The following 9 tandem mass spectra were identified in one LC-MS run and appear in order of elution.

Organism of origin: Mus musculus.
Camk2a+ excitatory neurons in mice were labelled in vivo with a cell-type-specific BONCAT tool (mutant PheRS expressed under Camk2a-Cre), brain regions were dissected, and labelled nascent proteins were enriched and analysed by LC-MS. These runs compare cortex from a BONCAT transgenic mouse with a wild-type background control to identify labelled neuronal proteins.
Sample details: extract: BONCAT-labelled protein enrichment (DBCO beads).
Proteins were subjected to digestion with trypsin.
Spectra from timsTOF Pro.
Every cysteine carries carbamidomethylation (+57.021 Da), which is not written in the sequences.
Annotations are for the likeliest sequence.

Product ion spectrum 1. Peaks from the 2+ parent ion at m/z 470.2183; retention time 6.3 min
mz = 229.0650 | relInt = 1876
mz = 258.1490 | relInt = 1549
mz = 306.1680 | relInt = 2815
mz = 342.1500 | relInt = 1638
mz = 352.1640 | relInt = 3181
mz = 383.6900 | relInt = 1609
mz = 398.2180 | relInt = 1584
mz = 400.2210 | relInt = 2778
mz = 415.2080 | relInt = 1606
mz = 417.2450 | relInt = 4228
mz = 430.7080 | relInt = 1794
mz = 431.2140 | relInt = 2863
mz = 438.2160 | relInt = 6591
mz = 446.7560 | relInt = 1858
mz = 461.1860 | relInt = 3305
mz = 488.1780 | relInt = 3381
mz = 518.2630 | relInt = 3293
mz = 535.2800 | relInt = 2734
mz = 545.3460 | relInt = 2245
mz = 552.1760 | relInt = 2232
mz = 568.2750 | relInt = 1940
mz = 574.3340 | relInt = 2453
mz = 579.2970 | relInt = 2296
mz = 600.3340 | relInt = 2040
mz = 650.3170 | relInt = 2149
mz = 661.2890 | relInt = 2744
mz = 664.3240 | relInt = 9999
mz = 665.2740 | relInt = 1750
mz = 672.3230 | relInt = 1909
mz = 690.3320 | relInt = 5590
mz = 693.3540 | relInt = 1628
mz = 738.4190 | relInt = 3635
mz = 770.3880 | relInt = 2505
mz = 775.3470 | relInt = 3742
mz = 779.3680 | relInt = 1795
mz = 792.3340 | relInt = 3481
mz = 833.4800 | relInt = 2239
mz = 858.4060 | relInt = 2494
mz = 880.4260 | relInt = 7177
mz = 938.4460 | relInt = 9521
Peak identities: 664.3240 -> y5; 552.1760 -> b4; 665.2740 -> b5; 258.1490 -> y2-NH3; 518.2630 -> y4-NH3; 600.3340 -> y5-CH4SO; 488.1780 -> b4-CH4SO; 438.2160 -> precursor-CH4SO++
Leading candidate: M[Oxidation]QEM[Oxidation]LQK (high)
PTMs: oxidation on M1 and oxidation on M4; Backbone bonds with an ion: 3 of 6; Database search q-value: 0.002

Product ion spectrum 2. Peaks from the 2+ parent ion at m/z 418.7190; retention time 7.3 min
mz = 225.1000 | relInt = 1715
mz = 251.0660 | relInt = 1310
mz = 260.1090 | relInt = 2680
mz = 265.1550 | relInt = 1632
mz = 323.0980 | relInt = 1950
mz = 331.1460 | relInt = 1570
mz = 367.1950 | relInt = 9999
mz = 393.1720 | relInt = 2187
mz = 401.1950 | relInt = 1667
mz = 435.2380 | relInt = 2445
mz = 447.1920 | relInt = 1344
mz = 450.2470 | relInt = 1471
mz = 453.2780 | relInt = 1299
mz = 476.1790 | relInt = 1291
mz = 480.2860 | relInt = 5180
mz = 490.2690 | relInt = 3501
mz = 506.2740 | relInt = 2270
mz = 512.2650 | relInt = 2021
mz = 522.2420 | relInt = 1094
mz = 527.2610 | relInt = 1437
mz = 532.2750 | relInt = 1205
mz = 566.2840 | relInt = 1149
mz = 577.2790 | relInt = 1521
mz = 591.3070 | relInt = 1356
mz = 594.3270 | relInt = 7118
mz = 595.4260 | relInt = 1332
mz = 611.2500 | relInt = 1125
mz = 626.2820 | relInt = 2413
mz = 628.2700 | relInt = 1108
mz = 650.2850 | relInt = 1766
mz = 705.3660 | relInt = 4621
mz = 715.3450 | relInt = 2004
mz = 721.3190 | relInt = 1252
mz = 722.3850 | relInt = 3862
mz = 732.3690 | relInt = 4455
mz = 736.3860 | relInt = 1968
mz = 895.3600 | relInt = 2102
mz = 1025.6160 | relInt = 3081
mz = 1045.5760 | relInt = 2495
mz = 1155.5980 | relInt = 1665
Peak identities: 367.1950 -> y3; 480.2860 -> y4; 594.3270 -> y5; 722.3850 -> y6; 527.2610 -> b5; 705.3660 -> y6-NH3; 225.1000 -> b2-H2O
Leading candidate: NQNIGYK (very high)
PTMs: none; Backbone bonds with an ion: 5 of 6; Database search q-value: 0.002

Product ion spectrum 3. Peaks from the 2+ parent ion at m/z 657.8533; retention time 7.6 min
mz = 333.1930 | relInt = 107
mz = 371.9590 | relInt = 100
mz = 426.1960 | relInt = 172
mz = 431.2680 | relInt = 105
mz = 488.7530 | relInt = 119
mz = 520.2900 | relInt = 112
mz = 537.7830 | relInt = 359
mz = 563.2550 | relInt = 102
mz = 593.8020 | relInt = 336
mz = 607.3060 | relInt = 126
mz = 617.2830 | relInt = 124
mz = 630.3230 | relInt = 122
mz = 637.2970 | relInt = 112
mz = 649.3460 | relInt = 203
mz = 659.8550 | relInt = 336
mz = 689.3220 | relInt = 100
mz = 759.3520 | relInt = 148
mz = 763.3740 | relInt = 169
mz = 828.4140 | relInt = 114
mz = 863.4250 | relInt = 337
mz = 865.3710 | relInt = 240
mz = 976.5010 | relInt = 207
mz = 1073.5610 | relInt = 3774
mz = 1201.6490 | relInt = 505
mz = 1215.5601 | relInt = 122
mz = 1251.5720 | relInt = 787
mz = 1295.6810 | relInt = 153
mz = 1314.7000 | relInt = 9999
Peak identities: 431.2680 -> y3; 863.4250 -> y7; 976.5010 -> y8; 488.7530 -> y8++; 1073.5610 -> y9; 1201.6490 -> y10; 630.3230 -> y5-NH3; 649.3460 -> precursor-NH3++; 1314.7000 -> precursor
Leading candidate: [Acetyl]-AKPLTDSERQK (very high)
PTMs: acetylation on the N-terminus; Backbone bonds with an ion: 5 of 10; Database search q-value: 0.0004

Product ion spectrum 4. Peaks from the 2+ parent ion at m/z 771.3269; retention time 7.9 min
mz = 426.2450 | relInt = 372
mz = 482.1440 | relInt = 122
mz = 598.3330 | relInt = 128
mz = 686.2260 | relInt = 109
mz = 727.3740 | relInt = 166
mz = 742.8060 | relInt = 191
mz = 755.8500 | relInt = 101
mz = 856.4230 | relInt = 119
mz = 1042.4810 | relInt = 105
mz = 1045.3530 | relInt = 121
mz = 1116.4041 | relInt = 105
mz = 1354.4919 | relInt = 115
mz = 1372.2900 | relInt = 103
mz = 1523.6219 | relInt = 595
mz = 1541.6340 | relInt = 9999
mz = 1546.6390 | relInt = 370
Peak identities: 426.2450 -> y4; 598.3330 -> y6; 727.3740 -> y7; 856.4230 -> y8; 1042.4810 -> y10; 742.8060 -> y14++; 686.2260 -> b7; 1045.3530 -> b10; 1116.4041 -> b11; 482.1440 -> b5-H2O; 1541.6340 -> precursor
Leading candidate: GPDDDGEEETAPGPR (high)
PTMs: none; Backbone bonds with an ion: 7 of 14; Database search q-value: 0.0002

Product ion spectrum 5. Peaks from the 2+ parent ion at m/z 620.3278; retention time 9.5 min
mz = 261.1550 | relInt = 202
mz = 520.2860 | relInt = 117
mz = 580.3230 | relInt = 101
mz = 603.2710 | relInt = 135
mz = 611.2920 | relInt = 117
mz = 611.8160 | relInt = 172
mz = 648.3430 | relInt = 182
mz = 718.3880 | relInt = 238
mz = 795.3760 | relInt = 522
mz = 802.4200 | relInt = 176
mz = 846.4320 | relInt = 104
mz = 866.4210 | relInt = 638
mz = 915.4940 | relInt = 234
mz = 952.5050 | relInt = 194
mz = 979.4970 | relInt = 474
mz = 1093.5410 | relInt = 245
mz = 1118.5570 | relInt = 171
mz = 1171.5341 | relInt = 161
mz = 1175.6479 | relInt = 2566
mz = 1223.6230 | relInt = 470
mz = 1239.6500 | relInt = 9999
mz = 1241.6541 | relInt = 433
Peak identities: 261.1550 -> y2; 520.2860 -> b4; 648.3430 -> b5; 795.3760 -> b6; 866.4210 -> b7; 979.4970 -> b8; 1093.5410 -> b9; 802.4200 -> b7-CH4SO; 611.8160 -> precursor-NH3++; 1239.6500 -> precursor
Leading candidate: RTVYQM[Oxidation]ALNK (high)
PTMs: oxidation on M6; Backbone bonds with an ion: 6 of 9; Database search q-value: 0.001

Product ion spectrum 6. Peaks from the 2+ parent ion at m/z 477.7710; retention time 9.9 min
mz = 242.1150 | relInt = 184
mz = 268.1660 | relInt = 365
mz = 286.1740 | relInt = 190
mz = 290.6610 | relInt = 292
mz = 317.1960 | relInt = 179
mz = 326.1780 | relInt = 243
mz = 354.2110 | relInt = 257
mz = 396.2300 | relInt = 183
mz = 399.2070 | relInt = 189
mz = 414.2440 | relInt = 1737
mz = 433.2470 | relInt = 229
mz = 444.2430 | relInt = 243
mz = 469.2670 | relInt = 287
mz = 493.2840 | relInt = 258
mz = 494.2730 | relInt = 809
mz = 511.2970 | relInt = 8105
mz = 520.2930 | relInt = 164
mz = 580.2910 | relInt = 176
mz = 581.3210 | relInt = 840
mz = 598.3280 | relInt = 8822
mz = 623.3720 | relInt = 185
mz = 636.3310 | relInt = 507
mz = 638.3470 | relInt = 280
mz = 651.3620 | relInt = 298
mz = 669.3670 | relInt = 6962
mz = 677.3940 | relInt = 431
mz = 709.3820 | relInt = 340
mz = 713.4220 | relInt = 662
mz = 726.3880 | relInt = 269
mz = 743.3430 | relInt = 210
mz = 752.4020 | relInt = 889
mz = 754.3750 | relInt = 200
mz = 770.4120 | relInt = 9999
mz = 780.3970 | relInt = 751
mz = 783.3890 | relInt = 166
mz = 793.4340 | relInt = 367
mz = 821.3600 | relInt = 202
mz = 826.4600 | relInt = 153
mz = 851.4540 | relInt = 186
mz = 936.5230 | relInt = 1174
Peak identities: 414.2440 -> y4; 511.2970 -> y5; 598.3280 -> y6; 669.3670 -> y7; 770.4120 -> y8; 286.1740 -> b3; 444.2430 -> b5; 638.3470 -> b7; 709.3820 -> b8; 494.2730 -> y5-NH3; 290.6610 -> y6-H2O++; 326.1780 -> y7-H2O++; 752.4020 -> y8-H2O; 433.2470 -> y9-H2O++; 268.1660 -> b3-H2O
Leading candidate: ALTASPPAAR (very high)
PTMs: none; Backbone bonds with an ion: 7 of 9; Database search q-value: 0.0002

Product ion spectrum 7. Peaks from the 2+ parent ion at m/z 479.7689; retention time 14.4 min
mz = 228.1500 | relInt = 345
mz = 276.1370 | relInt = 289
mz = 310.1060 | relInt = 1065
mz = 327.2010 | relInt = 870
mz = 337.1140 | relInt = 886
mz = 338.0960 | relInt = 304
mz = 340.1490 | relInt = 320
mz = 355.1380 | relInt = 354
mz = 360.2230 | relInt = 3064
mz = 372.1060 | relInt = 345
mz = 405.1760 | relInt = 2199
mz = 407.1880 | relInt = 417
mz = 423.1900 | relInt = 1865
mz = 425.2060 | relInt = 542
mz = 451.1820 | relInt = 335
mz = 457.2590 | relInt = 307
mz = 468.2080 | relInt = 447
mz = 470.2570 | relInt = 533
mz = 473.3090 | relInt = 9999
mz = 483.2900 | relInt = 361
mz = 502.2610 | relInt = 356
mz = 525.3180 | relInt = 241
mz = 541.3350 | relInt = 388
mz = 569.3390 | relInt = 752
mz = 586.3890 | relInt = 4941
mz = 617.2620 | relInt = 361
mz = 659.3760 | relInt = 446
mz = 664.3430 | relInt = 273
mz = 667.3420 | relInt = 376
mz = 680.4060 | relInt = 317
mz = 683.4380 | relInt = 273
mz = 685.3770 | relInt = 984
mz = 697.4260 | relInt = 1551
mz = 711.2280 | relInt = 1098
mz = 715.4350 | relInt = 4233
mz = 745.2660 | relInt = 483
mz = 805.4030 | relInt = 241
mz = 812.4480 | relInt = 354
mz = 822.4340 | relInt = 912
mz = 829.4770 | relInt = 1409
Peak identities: 360.2230 -> y3; 473.3090 -> y4; 586.3890 -> y5; 715.4350 -> y6; 829.4770 -> y7; 697.4260 -> y6-H2O; 812.4480 -> y7-NH3; 468.2080 -> b4-H2O; 327.2010 -> int. LNV; 470.2570 -> int. NEIL
Leading candidate: ENEILNVK (high)
PTMs: none; Backbone bonds with an ion: 5 of 7; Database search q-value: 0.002

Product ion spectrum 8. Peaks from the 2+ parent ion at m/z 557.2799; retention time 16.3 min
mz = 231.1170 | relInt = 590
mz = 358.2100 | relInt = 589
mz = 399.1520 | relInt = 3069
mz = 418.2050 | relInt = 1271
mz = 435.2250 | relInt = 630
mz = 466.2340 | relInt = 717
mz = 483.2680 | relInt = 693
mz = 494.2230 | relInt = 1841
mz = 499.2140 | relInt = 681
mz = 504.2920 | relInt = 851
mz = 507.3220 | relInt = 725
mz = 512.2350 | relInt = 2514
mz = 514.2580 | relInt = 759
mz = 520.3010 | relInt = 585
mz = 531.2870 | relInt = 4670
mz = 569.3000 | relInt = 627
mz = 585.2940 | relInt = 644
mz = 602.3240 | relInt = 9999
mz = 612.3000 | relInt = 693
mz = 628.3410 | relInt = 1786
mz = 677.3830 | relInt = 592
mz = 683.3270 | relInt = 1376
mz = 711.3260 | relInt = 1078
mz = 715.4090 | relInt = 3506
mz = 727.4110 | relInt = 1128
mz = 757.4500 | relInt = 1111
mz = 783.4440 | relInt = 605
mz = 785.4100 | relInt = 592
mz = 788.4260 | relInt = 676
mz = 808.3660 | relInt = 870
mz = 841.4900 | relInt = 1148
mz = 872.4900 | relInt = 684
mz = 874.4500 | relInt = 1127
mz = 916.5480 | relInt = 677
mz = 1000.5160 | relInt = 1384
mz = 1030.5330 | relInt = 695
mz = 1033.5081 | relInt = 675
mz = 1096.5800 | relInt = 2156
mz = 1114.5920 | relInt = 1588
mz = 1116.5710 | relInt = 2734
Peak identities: 418.2050 -> y3; 531.2870 -> y4; 602.3240 -> y5; 715.4090 -> y6; 358.2100 -> y6++; 399.1520 -> b4; 512.2350 -> b5; 514.2580 -> y4-NH3; 585.2940 -> y5-NH3; 494.2230 -> b5-H2O
Leading candidate: [Gln->pyro-Glu]-QGETLALNER (high)
PTMs: cyclisation to pyroglutamate on the N-terminus; Backbone bonds with an ion: 4 of 9; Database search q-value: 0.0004

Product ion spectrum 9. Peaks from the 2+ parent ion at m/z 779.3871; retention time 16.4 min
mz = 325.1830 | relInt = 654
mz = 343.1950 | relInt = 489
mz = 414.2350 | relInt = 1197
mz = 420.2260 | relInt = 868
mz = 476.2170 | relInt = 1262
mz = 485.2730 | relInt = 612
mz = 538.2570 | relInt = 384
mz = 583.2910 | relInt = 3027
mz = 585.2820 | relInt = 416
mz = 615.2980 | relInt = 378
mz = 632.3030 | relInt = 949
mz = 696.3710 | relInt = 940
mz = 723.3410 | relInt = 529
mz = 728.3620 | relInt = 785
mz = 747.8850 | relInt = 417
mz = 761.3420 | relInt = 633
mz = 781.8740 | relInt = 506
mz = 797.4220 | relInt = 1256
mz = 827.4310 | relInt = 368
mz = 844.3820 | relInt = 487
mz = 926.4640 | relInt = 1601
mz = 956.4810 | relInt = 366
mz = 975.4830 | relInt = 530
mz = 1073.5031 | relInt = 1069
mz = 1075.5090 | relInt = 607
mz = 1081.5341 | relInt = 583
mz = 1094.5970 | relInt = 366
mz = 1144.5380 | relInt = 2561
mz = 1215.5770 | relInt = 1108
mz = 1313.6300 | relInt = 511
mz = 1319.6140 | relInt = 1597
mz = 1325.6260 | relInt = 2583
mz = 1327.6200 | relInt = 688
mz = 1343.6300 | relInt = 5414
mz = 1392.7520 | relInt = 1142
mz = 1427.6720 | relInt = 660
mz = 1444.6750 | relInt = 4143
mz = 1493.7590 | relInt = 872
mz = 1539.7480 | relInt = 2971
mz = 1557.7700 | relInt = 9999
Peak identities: 420.2260 -> y3; 583.2910 -> y4; 696.3710 -> y5; 797.4220 -> y6; 926.4640 -> y7; 1073.5031 -> y8; 1144.5380 -> y9; 1215.5770 -> y10; 1343.6300 -> y11; 1444.6750 -> y12; 343.1950 -> b3; 414.2350 -> b4; 485.2730 -> b5; 632.3030 -> b6; 761.3420 -> b7; 975.4830 -> b9; 1325.6260 -> y11-H2O; 1427.6720 -> y12-NH3; 325.1830 -> b3-H2O; 844.3820 -> b8-H2O; 1557.7700 -> precursor
Leading candidate: ITQAAM[Oxidation]ETIYLCK (very high)
PTMs: oxidation on M6; Backbone bonds with an ion: 10 of 12; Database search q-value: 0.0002